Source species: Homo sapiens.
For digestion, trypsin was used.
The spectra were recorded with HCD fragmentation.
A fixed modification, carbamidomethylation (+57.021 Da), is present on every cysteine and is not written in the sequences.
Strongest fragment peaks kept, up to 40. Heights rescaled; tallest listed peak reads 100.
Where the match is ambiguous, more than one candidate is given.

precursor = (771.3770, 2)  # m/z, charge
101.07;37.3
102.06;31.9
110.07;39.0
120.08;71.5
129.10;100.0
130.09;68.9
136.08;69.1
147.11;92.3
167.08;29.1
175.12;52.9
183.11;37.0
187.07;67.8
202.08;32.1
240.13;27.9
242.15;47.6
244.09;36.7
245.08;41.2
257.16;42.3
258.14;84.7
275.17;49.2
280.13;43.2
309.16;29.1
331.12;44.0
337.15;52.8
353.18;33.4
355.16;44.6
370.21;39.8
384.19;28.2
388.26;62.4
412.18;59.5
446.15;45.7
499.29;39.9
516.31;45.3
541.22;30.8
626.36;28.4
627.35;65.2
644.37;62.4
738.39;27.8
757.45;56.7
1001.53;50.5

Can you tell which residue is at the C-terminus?
That is lysine (K).

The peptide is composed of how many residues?
Peptide length = 14 residues.

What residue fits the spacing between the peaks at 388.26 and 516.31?
A difference of 128.05 is observed; it matches glutamine (Q), residue mass 128.06.

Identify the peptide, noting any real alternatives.
1. [Gln->pyro-Glu]-QVSGGEDEIQQLQK | 0.99

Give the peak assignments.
{"immonium Q": 101.07, "immonium E": 102.06, "y1-H2O": 129.10, "y1-NH3": 130.09, "y1": 147.11, "a2": 183.11, "internal GE": 187.07, "internal SGG": 202.08, "internal IQ": 242.15, "internal GGE": 244.09, "internal ED": 245.08, "y2-H2O": 257.16, "y2-NH3": 258.14, "y2": 275.17, "b3-H2O": 280.13, "internal SGGE": 331.12, "b4-H2O": 337.15, "b4": 355.16, "internal IQQ": 370.21, "a5": 384.19, "y3": 388.26, "b5": 412.18, "y4-NH3": 499.29, "y4": 516.31, "b6": 541.22, "y5-NH3": 627.35, "y5": 644.37, "y6": 757.45, "y8": 1001.53}

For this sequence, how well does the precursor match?
Referenced to the computed m/z of 771.3757, the error is +1.6 ppm.

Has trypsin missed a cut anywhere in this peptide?
None.